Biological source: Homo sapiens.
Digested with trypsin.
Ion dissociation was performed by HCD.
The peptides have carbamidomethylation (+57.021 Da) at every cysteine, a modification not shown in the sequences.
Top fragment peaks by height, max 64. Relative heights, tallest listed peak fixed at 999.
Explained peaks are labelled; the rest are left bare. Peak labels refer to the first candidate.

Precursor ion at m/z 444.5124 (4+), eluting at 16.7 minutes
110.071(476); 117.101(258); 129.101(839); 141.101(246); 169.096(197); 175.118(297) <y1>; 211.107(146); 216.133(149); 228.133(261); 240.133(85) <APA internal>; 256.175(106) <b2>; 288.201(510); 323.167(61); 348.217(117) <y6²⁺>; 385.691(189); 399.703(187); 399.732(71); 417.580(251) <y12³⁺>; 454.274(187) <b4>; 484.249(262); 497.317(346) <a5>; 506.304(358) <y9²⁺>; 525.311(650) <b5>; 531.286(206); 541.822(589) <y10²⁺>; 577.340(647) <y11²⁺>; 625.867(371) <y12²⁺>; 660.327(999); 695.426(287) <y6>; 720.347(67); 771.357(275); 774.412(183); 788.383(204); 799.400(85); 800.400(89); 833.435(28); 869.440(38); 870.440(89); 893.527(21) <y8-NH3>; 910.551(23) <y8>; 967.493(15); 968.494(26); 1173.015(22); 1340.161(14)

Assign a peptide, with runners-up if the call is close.
RVPTAPAATSKPGLRPR
Est. probability: 99%

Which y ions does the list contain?
y1, y6, y8, y9, y10, y11 and y12.